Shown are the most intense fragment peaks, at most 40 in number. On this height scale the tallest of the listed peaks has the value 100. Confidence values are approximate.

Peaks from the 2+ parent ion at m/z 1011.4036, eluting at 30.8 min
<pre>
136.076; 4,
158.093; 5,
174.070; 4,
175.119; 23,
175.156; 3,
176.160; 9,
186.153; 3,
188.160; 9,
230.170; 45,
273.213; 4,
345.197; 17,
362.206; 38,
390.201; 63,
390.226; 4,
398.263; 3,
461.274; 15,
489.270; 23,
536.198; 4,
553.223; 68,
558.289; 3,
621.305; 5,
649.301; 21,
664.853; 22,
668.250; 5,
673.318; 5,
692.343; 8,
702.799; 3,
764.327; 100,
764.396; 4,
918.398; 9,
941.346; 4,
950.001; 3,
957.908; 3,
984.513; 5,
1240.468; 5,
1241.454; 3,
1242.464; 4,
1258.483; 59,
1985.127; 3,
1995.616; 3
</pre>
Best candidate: [+229.1629]-C[+57.0215]VC[+57.0215]DPGYSGEDC[+57.0215]SMR
Confidence: 0.99
Calculated monoisotopic mass: 2020.7950 Da; Mass error: -1.2 ppm; Explained intensity: 81%; Bond coverage: 9 of 14; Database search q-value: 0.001; Precursor neutral mass: 2020.793 Da
Identified fragments:
* 175.12 = y1
* 553.22 = y4
* 668.25 = y5
* 941.35 = y8
* 1258.48 = y11
* 390.20 = b1
* 489.27 = b2
* 649.30 = b3
* 764.33 = b4
* 918.40 = b6
* 158.09 = y1-NH3
* 536.20 = y4-NH3
* 1240.47 = y11-H2O
* 1241.45 = y11-NH3
* 362.21 = a1
* 461.27 = a2
* 621.31 = a3
* 136.08 = imm(Y)
* 230.17 = whole tag
* 1242.46 = y11-NH3+i

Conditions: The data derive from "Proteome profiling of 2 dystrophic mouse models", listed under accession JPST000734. The material is from Mus musculus. Experimental condition: strain: C57BL/6 background; material: tibialis anterior muscle; health: mixed: healthy and Duchenne muscular dystrophy models; multiplexed genotypes: wild type, mdx, mdx52 (3 mice each); fraction: IEF fraction 09. Cleaved with trypsin. MS2 spectra: HCD, acquired on Q Exactive.